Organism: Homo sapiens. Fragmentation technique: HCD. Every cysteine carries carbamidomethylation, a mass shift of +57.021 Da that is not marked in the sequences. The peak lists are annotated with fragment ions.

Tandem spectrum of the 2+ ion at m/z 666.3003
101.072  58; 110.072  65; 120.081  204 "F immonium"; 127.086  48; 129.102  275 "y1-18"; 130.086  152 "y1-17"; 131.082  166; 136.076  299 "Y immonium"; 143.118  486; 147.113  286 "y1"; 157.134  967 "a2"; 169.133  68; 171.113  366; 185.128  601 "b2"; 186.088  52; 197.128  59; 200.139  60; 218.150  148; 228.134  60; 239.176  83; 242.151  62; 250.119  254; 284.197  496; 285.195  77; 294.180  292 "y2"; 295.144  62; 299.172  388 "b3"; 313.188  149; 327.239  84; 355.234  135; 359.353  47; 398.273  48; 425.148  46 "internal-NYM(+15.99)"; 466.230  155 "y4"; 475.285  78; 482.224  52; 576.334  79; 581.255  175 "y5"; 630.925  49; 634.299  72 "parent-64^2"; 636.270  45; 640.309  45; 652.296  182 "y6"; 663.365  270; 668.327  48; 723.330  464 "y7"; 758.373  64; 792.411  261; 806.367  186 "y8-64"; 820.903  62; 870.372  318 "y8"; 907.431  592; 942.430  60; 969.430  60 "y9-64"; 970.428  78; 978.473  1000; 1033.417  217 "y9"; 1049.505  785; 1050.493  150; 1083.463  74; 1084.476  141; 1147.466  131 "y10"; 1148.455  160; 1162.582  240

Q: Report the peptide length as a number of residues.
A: 12 residues in total.

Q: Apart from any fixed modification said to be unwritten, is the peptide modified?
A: Yes, it is modified: oxidation on M5.

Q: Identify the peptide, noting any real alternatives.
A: AINYM(+15.99)AADGDFK, 0.99

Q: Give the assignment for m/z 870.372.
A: That's y8 at m/z 870.372, in other words the last 8 residues (MAADGDFK), charge 1+.